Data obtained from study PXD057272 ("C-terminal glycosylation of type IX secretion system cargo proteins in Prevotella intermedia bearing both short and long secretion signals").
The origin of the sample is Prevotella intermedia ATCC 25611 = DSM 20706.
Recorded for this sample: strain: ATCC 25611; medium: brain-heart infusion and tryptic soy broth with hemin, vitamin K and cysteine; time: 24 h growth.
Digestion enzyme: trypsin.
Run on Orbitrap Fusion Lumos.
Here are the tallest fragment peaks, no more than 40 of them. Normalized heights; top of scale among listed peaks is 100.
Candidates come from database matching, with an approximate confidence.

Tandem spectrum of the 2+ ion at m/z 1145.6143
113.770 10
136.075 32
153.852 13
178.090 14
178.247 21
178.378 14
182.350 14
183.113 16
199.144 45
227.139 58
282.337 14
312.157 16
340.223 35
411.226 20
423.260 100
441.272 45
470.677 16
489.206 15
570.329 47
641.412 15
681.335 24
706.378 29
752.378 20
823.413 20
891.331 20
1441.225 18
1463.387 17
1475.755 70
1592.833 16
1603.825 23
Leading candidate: [Delta:H(2)C(2)]-TVITFVGAPDVVLEAAFQC[Carbamidomethyl]VK
Confidence: 0.40
Alternative assignments: none in contention
Measured neutral mass: 2289.214 Da
Fragment matches:
113.770 10 ?
136.075 32 ?
153.852 13 ?
178.090 14 ?
178.247 21 ?
178.378 14 ?
182.350 14 ?
183.113 16 ?
199.144 45 a2
227.139 58 b2
282.337 14 ?
312.157 16 int. PDV
340.223 35 b3
411.226 20 int. PDVV
423.260 100 b4-H2O
441.272 45 b4
470.677 16 ?
489.206 15 ?
570.329 47 b5-H2O
641.412 15 ?
681.335 24 y5
706.378 29 ?
752.378 20 y6
823.413 20 y7
891.331 20 ?
1441.225 18 ?
1463.387 17 ?
1475.755 70 y13
1592.833 16 ?
1603.825 23 y15